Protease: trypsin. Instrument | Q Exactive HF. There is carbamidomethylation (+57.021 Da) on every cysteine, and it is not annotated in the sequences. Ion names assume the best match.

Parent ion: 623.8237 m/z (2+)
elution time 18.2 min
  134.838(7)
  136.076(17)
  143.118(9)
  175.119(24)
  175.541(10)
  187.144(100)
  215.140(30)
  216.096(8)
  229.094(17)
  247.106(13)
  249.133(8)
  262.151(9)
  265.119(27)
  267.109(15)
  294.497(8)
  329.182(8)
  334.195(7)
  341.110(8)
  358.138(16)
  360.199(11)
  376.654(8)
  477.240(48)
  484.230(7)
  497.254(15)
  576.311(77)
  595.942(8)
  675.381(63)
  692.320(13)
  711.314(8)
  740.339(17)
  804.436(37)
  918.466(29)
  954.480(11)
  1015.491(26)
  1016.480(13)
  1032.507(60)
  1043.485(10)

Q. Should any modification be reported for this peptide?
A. No reportable modification.

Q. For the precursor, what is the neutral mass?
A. The value is 1245.633 Da, the product of (m/z − 1.00728) and 2.

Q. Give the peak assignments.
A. y1 175.119 | y2 262.151 | y4 477.240 | y5 576.311 | y6 675.381 | y8 918.466 | y9 1032.507 | b2 215.140 | b3 329.182 | y9-NH3 1015.491 | a2 187.144 | SQ internal 216.096 | NN internal 229.094 | NNE internal 358.138

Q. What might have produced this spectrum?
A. TLNNEVVSQSR
Match confidence: 99%
Not ruled out: none

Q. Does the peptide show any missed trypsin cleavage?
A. No missed cleavages.

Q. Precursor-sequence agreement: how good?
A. The expected m/z is 623.8229, making the error +1.2 ppm.

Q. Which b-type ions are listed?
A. b2 and b3.